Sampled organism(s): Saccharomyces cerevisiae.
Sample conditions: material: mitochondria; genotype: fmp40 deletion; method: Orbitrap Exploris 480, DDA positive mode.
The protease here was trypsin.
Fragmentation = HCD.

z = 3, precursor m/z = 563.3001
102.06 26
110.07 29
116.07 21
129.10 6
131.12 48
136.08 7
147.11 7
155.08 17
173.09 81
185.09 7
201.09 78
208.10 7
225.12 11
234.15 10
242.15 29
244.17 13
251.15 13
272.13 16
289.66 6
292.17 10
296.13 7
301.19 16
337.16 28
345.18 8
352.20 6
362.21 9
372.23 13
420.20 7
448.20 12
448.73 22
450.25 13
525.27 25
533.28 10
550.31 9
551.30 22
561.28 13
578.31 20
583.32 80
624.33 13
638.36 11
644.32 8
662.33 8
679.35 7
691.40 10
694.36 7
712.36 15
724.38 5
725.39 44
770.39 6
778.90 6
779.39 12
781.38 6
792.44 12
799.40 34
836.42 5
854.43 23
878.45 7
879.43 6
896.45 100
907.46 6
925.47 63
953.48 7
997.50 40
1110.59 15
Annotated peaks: y1+ +K 147.11, y2+ +P 244.17, y3+ +G 301.19, y4+ +A 372.23, y6+ +PN 583.32, y6++ 292.17, y7+ +E 712.36, y8+ +S 799.40, y9+ +P 896.45, y9++ 448.73, y10+ +T 997.50, y11+ +L 1110.59, y12++ +H 624.33, b2+ +LQ 242.15, b5+ +AQH 578.31, b5++ 289.66, b6+ +L 691.40, b7+ +T 792.44, b13++ 694.36, y1-H2O+ 129.10, y8-H2O+ 781.38, y9-H2O+ 878.45, y9-NH3+ 879.43, y13-H2O++ 679.35, y15-H2O++ 778.90, y15-NH3++ 779.39, b2-NH3+ 225.12, b5-NH3+ 561.28, a5+ 550.31, GP internal 155.08, PS internal 185.09, HL internal 251.15, AQH internal 337.16, HLT internal 352.20, AQHL internal 450.25, immonium E 102.06, immonium H 110.07
Proposed peptide: LQAQHLTPSEPNAGPK, 0.99
Mods: none; Theoretical neutral mass: 1686.8689 Da; Precursor error: +5.6 ppm; Bond coverage: 12 of 15; Source protein: Succinate/fumarate mitochondrial transporter (SFC1, P33303); Organism: Saccharomyces cerevisiae; Neutral mass: 1686.878 Da; Residues whose order the peaks leave open: L1-Q2, A3-Q4, P11-N12
Likely co-fragmented peptide: AEAESLYQSK/2 at m/z 563.27, with b2+ 201.09, y2+ 234.15, b3+ 272.13, y3+ 362.21, y4+ 525.27, y5+ 638.36, y6+ 725.39, y7+ 854.43, y8+ 925.47